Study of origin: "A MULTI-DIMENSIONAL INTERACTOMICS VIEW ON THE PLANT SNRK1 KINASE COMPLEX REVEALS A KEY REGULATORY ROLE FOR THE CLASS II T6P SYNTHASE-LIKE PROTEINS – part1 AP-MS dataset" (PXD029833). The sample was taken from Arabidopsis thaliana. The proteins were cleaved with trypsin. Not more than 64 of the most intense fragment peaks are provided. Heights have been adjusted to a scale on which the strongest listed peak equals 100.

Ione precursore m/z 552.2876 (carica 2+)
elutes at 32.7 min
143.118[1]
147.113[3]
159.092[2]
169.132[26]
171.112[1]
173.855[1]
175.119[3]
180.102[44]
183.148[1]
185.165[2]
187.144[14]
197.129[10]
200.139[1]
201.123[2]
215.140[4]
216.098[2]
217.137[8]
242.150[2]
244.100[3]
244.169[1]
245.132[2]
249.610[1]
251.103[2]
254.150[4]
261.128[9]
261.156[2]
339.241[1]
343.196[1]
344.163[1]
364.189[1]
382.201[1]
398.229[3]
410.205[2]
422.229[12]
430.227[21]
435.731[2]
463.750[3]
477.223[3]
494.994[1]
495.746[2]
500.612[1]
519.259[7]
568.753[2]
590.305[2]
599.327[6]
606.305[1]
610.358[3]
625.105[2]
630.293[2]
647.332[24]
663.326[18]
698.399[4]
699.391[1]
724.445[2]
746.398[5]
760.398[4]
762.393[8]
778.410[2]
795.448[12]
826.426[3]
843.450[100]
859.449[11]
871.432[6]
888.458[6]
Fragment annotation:
175.119: y1 +R
477.223: y4 +NMG
590.305: y5 +I
647.332: y6 +G
746.398: y7 +V
843.450: y8 +P
422.229: y8²⁺
495.746: y9²⁺ +M[Oxidation]
261.128: b2 +IM[Oxidation]
826.426: y8-NH3
463.750: y9-CH4SO²⁺
197.129: b2-CH4SO
254.150: PVG internal
344.163: M[Oxidation]PV internal
Matches:
#1 IM[Oxidation]PVGINMGR	99%
Modifications: oxidation on M2
Explained intensity: 41%
Cleavages seen: 7 of 9
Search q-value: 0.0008
Protein's organism: Arabidopsis thaliana
Residues whose order the peaks leave open: N7-G9